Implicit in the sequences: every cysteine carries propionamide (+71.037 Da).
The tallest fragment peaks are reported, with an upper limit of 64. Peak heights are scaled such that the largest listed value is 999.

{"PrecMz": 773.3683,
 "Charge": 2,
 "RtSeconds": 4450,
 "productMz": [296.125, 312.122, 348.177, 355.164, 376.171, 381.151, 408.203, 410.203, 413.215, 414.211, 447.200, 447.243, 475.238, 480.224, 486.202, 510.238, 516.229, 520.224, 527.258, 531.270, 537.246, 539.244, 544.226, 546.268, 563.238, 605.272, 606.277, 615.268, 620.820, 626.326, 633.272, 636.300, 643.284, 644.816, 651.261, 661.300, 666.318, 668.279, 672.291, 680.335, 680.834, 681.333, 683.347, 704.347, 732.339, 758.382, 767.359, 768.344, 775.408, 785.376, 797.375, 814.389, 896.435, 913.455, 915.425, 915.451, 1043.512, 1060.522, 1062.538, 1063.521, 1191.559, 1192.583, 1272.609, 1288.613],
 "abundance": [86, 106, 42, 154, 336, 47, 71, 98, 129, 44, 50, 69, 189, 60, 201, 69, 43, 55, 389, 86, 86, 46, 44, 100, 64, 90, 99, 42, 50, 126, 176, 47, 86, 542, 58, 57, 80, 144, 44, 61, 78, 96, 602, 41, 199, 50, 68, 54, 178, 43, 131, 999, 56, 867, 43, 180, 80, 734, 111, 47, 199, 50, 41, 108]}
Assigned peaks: b4 355.164 | int PMF 376.171 | int NHE 381.151 | y3 413.215 | int PMFV 475.238 | int VNHE 480.224 | b5 486.202 | y4-NH3 510.238 | y4 527.258 | a6 605.272 | int PMFVM 606.277 | b6-H2O 615.268 | y5 626.326 | b6 633.272 | y11-NH3^2 636.300 | y11^2 644.816 | y6-NH3 666.318 | y12^2 680.335 | y12^2 13C 680.834 | y12^2 13C2 681.333 | y6 683.347 | a7 704.347 | b7 732.339 | y7 814.389 | y8-NH3 896.435 | y8 913.455 | y9-NH3 1043.512 | y9 1060.522 | y10 1191.559 | y11 1288.613
Sequences that fit:
- ADAPMFVMGVNHEK - 99%
Chemical formula: C67H104N18O20S2
Share of listed intensity explained: 73%
Bonds covered: 10 of 13
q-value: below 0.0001
Protein: Glyceraldehyde-3-phosphate dehydrogenase (GAPDH, P04406)
Observed mass: 1544.722 Da

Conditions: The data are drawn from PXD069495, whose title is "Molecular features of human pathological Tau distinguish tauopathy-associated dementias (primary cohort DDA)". Species: Homo sapiens. Conditions of this sample: material: cerebral cortex; clinical group: Alzheimer disease; extract: sarkosyl-insoluble fraction. Digestion enzyme: trypsin. Acquired on timsTOF Pro.